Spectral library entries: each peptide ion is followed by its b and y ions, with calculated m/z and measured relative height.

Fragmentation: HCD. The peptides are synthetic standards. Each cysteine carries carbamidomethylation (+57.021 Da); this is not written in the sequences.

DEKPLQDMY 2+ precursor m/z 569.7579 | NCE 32
mz 182.081 | int 86 | ann y1
mz 245.077 | int 19 | ann b2
mz 313.122 | int 15 | ann y2
mz 356.187 | int 5 | ann b6++
mz 373.172 | int 7 | ann b3
mz 413.701 | int 10 | ann b7++
mz 428.149 | int 1 | ann y3
mz 470.225 | int 3 | ann b4
mz 556.207 | int 3 | ann y4
mz 583.309 | int 20 | ann b5
mz 711.367 | int 19 | ann b6
mz 766.344 | int 7 | ann y6
mz 826.394 | int 100 | ann b7
mz 894.439 | int 14 | ann y7
mz 957.435 | int 13 | ann b8

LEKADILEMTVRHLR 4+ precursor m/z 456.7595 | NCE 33
mz 175.119 | int 31 | ann y1
mz 243.134 | int 15 | ann b2
mz 279.150 | int 4 | ann b5++
mz 288.203 | int 7 | ann y2
mz 340.719 | int 4 | ann y5++
mz 371.229 | int 3 | ann b3
mz 391.243 | int 13 | ann y6++
mz 425.262 | int 9 | ann y3
mz 442.266 | int 3 | ann b4
mz 456.763 | int 56 | ann y7++
mz 521.285 | int 100 | ann y8++
mz 522.276 | int 21 | ann b9++
mz 527.968 | int 3 | ann y13+++
mz 557.293 | int 21 | ann b5
mz 577.827 | int 45 | ann y9++
mz 634.369 | int 9 | ann y10++
mz 670.377 | int 22 | ann b6
mz 691.882 | int 11 | ann y11++
mz 727.401 | int 26 | ann y12++
mz 783.461 | int 3 | ann b7

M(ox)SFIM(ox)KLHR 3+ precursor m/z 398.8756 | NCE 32
mz 156.593 | int 7 | ann y2++
mz 175.119 | int 90 | ann y1
mz 213.135 | int 9 | ann y3++
mz 235.075 | int 12 | ann b2
mz 277.182 | int 14 | ann y4++
mz 312.178 | int 100 | ann y2
mz 350.700 | int 51 | ann y5++
mz 382.143 | int 8 | ann b3
mz 407.242 | int 57 | ann y6++
mz 425.262 | int 93 | ann y3
mz 480.776 | int 14 | ann y7++
mz 495.227 | int 4 | ann b4
mz 524.292 | int 11 | ann y8++
mz 553.357 | int 81 | ann y4
mz 700.392 | int 32 | ann y5
mz 813.476 | int 7 | ann y6

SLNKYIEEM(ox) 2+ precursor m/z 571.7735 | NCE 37
mz 166.053 | int 100 | ann y1
mz 201.123 | int 24 | ann b2
mz 295.096 | int 12 | ann y2
mz 315.166 | int 8 | ann b3
mz 424.138 | int 3 | ann y3
mz 443.261 | int 10 | ann b4
mz 489.251 | int 1 | ann b8++
mz 537.222 | int 4 | ann y4
mz 606.325 | int 30 | ann b5
mz 700.286 | int 2 | ann y5
mz 719.409 | int 10 | ann b6
mz 828.381 | int 5 | ann y6
mz 848.451 | int 4 | ann b7
mz 942.424 | int 9 | ann y7

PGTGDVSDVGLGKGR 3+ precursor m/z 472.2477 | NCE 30
mz 155.081 | int 39 | ann b2
mz 175.119 | int 22 | ann y1
mz 209.132 | int 8 | ann y4++
mz 232.140 | int 12 | ann y2
mz 256.129 | int 10 | ann b3
mz 265.674 | int 15 | ann y5++
mz 294.185 | int 42 | ann y6++
mz 343.719 | int 47 | ann y7++
mz 360.235 | int 7 | ann y3
mz 417.257 | int 74 | ann y4
mz 428.178 | int 37 | ann b5
mz 444.749 | int 16 | ann y9++
mz 494.283 | int 22 | ann y10++
mz 527.246 | int 13 | ann b6
mz 530.341 | int 20 | ann y5
mz 551.796 | int 7 | ann y11++
mz 580.307 | int 39 | ann y12++
mz 587.362 | int 100 | ann y6
mz 614.278 | int 5 | ann b7
mz 630.831 | int 35 | ann y13++
mz 659.341 | int 73 | ann y14++
mz 686.431 | int 21 | ann y7
mz 729.305 | int 68 | ann b8
mz 801.458 | int 12 | ann y8
mz 885.395 | int 5 | ann b10
mz 888.490 | int 32 | ann y9

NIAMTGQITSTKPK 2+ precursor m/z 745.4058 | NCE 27
mz 147.113 | int 29 | ann y1
mz 228.134 | int 83 | ann b2
mz 244.166 | int 43 | ann y2
mz 299.171 | int 86 | ann b3
mz 372.261 | int 7 | ann y3
mz 430.212 | int 13 | ann b4
mz 473.308 | int 7 | ann y4
mz 531.260 | int 11 | ann b5
mz 560.340 | int 11 | ann y5
mz 588.281 | int 6 | ann b6
mz 596.324 | int 15 | ann y11++
mz 631.842 | int 80 | ann y12++
mz 661.388 | int 25 | ann y6
mz 688.384 | int 9 | ann y13++
mz 716.340 | int 7 | ann b7
mz 774.472 | int 19 | ann y7
mz 902.531 | int 11 | ann y8
mz 959.552 | int 54 | ann y9
mz 1060.600 | int 66 | ann y10
mz 1191.640 | int 50 | ann y11
mz 1262.677 | int 100 | ann y12

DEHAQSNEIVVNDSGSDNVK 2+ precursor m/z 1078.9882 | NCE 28
mz 147.113 | int 7 | ann y1
mz 246.181 | int 4 | ann y2
mz 360.224 | int 26 | ann y3
mz 382.136 | int 61 | ann b3
mz 453.173 | int 60 | ann b4
mz 475.251 | int 7 | ann y4
mz 562.283 | int 7 | ann y5
mz 581.231 | int 61 | ann b5
mz 619.305 | int 23 | ann y6
mz 668.263 | int 29 | ann b6
mz 706.337 | int 60 | ann y7
mz 782.306 | int 15 | ann b7
mz 821.364 | int 28 | ann y8
mz 911.349 | int 55 | ann b8
mz 935.406 | int 96 | ann y9
mz 956.401 | int 3 | ann b18++
mz 956.953 | int 100 | ann y18++
mz 1005.935 | int 24 | ann b19++
mz 1021.475 | int 44 | ann y19++
mz 1024.433 | int 83 | ann b9
mz 1034.475 | int 96 | ann y10
mz 1123.501 | int 82 | ann b10
mz 1133.543 | int 74 | ann y11
mz 1222.570 | int 60 | ann b11
mz 1246.627 | int 30 | ann y12
mz 1336.613 | int 13 | ann b12
mz 1375.670 | int 15 | ann y13
mz 1451.640 | int 13 | ann b13
mz 1489.713 | int 13 | ann y14
mz 1576.745 | int 24 | ann y15
mz 1704.803 | int 4 | ann y16
mz 1775.841 | int 6 | ann y17